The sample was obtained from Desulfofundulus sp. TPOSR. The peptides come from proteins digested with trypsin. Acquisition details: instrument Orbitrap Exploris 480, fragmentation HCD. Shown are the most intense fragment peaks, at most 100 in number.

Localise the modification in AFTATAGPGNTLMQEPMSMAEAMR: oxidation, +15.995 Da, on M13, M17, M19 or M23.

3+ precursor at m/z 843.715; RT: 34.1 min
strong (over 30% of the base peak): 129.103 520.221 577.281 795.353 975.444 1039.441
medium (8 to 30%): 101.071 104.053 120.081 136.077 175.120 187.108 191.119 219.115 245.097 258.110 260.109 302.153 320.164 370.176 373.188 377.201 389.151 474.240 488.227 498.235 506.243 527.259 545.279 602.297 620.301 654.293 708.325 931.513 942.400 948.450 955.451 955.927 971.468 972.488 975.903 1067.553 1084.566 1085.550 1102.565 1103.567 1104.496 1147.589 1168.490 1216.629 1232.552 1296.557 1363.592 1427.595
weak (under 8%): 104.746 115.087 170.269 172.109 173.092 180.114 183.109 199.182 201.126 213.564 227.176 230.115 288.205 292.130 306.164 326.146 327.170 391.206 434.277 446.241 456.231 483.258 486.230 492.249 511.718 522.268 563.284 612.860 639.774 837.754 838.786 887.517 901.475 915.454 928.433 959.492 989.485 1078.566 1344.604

Ion evidence (y6 at 708.325 and y7 at 795.353) fits M17, not M19. On the basis of y9^2 at 520.221, y8 at 942.400 and y9 at 1039.441, the site that fits is M17, not M13. The observation of y3 at 377.201, y5 at 577.281 and y7 at 795.353 is consistent with M17 and inconsistent with M23. The location is M17: AFTATAGPGNTLMQEPM[+15.9949]SMAEAMR.

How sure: 0.99
Explained peaks: imm. Q 101.071, imm. M 104.053, imm. F 120.081, int(TA) 173.092, y1 175.120, a2 191.119, b2 219.115, int(TAG) 230.115, int(PM[+15.9949]) 245.097, int(QE) 258.110, int(MQ) 260.109, b3-H2O 302.153, y2 306.164, b3 320.164, int(GPGN) 326.146, int(TAGP) 327.170, int(PGNT) 370.176, b4-H2O 373.188, y3 377.201, int(MQE) 389.151, b4 391.206, b5-H2O 474.240, int(PGNTL) 483.258, y4-H2O 488.227, b5 492.249, y4 506.243, y9-NH3^2 511.718, y9^2 520.221, b6-H2O 545.279, b6 563.284, y5 577.281, b7-H2O 602.297, b7 620.301, y11-H2O^2 639.774, y6 708.325, y7 795.353, y8 942.400, b11-H2O 971.468, y9-CH4SO 975.444, b11 989.485, y9 1039.441, b12-H2O 1084.566, b12-NH3 1085.550, b12 1102.565, b12 iso1 1103.567, y10-CH4SO 1104.496, y10 1168.490, y11-CH4SO 1232.552, y11 1296.557, y12-CH4SO 1363.592, y12 1427.595